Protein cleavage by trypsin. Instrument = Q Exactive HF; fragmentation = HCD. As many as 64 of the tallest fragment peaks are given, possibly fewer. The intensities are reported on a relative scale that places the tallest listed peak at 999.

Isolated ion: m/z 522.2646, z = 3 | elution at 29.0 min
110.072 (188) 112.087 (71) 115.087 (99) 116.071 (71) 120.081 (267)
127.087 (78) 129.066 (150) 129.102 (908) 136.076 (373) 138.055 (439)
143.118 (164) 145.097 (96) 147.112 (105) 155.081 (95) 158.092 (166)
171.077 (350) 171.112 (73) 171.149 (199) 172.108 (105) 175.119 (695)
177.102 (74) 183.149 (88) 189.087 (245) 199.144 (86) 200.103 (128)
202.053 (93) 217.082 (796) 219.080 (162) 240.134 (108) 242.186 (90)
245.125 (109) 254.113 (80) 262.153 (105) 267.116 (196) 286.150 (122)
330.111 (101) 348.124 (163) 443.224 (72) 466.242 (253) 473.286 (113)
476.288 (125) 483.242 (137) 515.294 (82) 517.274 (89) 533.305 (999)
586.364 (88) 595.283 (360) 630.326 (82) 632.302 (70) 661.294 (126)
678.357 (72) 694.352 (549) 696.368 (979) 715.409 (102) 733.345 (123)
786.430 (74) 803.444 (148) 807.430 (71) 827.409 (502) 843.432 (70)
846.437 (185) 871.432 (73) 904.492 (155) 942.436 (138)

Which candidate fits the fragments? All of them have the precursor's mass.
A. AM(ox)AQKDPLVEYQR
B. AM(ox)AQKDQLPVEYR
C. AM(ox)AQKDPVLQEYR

AM(ox)AQKDPLVEYQR, choice A. Matched fragment ions of the b and y series: 9 for A, 4 for B and 6 for C.

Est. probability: 99%
Identified fragments: 112.087 immonium R-NH3, 136.076 immonium Y, 155.081 b2-CH4SO, 158.092 y1-NH3, 175.119 y1, 219.080 b2, 286.150 y2-NH3, 443.224 int(AQKD), 466.242 y3, 595.283 y4, 661.294 b6, 694.352 y5, 807.430 y6, 871.432 b8, 904.492 y7